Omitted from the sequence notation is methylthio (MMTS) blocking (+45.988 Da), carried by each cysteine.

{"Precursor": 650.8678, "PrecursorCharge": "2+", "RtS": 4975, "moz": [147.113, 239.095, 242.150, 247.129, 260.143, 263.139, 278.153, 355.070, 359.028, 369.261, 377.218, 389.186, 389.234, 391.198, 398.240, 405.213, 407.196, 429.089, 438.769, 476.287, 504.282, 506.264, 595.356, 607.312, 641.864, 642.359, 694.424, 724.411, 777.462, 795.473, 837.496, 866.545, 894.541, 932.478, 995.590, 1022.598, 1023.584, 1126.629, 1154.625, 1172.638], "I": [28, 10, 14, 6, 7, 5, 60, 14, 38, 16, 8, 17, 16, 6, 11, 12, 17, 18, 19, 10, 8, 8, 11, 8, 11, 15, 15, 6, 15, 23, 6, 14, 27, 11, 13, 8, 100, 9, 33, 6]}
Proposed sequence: RVIPQ[+0.9840]VTVEMK
Confidence: high
Elemental formula: C57H101N15O17S
Mass error: -0.8 ppm
Bond coverage: 7 of 10
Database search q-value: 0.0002
Protein's organism: Mus musculus
Observed mass: 1299.721 Da
Explained peaks:
m/z 147.113: y1+ +K
m/z 278.153: y2+ +M
m/z 407.196: y3+ +E
m/z 506.264: y4+ +V
m/z 607.312: y5+ +T
m/z 932.478: y8+ +PQ[+0.9840]V
m/z 369.261: b3+ +RVI
m/z 595.356: b5+ +PQ[+0.9840]
m/z 694.424: b6+ +V
m/z 795.473: b7+ +T
m/z 398.240: b7++
m/z 894.541: b8+ +V
m/z 1023.584: b9+ +E
m/z 1154.625: b10+ +M
m/z 260.143: y2-H2O+
m/z 389.186: y3-H2O+
m/z 777.462: b7-H2O+
m/z 389.234: b7-H2O++
m/z 438.769: b8-H2O++
m/z 866.545: a8+
m/z 995.590: a9+
m/z 1126.629: a10+
m/z 641.864: precursor-H2O++
m/z 642.359: precursor-NH3++

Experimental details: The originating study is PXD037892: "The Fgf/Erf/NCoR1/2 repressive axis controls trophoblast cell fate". Source organism: Mus musculus. Sample details: strain: TSGFP trophoblast stem cell line; material: trophoblast stem cells; genotype: Tbl1x-3xFlag overexpression; treatment: PD0325901; dose: 3 µM; extract: anti-FLAG co-immunoprecipitation of nuclear extract, on-bead digest; method: Orbitrap Fusion Lumos. The peptides come from proteins digested with trypsin. Fragmentation used: HCD.